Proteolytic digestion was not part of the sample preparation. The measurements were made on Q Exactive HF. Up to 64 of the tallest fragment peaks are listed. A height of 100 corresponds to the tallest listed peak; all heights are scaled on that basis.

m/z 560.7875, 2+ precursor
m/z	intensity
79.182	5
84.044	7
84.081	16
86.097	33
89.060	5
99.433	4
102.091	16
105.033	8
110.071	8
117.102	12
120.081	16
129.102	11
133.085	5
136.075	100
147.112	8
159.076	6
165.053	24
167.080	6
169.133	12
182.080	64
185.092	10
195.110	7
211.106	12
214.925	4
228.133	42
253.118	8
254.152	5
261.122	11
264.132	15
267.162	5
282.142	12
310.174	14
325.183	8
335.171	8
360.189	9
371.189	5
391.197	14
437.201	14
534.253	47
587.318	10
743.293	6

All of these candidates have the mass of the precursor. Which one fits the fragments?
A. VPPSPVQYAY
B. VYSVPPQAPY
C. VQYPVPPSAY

Candidate C. Series b and y, matched ions: 2 for A, 1 for B and 7 for C.

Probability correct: 99%
Matched peaks: [(84.044, "Q-NH3 immonium"), (136.075, "Y immonium"), (159.076, "internal-SA"), (167.080, "internal-PS-H2O"), (182.080, "y1"), (185.092, "internal-PS"), (195.110, "internal-PP"), (211.106, "b2-NH3"), (228.133, "b2"), (253.118, "y2"), (261.122, "internal-YP"), (264.132, "internal-PPS-H2O"), (282.142, "internal-PPS"), (360.189, "internal-YPV"), (391.197, "b3"), (437.201, "y4"), (534.253, "y5"), (587.318, "b5")]